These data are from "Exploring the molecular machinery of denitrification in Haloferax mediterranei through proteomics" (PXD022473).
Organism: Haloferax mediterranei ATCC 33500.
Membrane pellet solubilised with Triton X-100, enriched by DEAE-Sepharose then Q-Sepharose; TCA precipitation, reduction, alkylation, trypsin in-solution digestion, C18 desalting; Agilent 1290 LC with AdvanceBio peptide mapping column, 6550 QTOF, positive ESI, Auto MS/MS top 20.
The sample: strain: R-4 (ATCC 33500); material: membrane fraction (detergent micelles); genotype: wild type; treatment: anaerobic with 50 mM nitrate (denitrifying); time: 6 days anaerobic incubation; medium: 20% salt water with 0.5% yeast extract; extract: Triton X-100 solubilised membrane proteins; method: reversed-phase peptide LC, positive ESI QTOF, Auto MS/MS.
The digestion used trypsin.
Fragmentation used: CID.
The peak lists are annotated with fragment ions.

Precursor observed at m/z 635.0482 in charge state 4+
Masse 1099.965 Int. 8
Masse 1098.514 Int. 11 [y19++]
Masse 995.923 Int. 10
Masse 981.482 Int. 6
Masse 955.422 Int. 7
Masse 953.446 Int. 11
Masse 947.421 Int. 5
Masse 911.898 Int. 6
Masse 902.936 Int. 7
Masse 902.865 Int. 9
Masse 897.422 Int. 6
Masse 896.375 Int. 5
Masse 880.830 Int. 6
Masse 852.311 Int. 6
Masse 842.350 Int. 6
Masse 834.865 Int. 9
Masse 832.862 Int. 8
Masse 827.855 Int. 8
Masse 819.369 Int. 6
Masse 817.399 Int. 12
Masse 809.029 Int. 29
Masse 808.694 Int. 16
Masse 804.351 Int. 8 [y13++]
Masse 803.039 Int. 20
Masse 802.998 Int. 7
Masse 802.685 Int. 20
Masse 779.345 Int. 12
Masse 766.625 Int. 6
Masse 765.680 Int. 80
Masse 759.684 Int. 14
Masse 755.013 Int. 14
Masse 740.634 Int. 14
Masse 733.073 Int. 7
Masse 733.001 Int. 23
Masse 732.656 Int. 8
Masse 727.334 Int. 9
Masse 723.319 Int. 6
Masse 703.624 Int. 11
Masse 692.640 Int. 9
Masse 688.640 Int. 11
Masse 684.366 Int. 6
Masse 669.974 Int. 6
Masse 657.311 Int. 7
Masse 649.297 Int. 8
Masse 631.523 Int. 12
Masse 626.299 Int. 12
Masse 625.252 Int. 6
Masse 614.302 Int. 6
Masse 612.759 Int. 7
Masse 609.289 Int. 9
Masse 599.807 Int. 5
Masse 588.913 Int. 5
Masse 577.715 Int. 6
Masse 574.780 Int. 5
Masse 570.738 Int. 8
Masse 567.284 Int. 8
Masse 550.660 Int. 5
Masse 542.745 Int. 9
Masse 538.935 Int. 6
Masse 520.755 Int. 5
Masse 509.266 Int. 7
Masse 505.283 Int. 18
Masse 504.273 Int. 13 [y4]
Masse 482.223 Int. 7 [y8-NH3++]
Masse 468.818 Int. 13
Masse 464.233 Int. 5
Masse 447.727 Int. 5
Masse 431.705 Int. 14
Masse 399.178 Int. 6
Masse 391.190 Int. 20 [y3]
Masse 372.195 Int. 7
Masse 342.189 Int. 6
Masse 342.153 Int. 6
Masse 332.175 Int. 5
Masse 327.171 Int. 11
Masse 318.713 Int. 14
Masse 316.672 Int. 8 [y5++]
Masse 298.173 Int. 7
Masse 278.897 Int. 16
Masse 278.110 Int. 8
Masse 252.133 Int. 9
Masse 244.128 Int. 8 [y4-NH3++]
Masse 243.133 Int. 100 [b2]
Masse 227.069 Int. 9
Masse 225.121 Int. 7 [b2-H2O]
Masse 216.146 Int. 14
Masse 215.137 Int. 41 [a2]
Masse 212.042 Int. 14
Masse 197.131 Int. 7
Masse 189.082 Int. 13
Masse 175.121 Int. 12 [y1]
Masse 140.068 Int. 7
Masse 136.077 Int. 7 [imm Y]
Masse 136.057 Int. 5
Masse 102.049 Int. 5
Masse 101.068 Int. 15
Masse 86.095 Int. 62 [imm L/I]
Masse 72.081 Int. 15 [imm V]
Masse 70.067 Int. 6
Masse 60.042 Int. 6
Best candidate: LEVSTVSTLFVNNDYGQQLSER, carrying a calcium ion in place of two protons (+37.947 Da) at an undetermined site
Confidence in the match: 0.40
Next best: none
Precursor neutral mass: 2536.164 Da